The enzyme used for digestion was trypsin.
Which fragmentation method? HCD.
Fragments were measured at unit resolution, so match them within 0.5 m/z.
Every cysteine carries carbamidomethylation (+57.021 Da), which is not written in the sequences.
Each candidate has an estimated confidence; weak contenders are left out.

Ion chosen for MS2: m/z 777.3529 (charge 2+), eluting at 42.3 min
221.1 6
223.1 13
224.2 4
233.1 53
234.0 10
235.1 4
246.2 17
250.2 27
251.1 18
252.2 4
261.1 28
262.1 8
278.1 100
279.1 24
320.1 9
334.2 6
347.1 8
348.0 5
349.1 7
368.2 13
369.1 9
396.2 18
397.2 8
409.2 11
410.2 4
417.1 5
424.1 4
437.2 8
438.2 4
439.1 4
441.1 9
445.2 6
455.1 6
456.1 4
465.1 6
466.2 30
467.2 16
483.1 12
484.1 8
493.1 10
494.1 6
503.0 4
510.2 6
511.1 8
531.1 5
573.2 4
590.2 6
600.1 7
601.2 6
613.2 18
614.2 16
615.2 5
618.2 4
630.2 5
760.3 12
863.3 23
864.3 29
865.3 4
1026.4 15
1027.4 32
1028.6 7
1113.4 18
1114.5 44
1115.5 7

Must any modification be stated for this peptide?
Nope.

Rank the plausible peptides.
YNYSYSYFGYVK
P(correct): 0.99

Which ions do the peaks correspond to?
278.1 -> b2 | 466.2 -> y4 | 261.1 -> b2-NH3 | 250.2 -> a2 | 863.3 -> y7 | 1113.4 -> y9 | 613.2 -> y5 | 246.2 -> y2 | 1026.4 -> y8 | 760.3 -> b6-H2O | 409.2 -> y3 | 441.1 -> b3 | 511.1 -> b4-NH3 | 510.2 -> b4-H2O | 424.1 -> b3-NH3 | 410.2 -> y3 isotope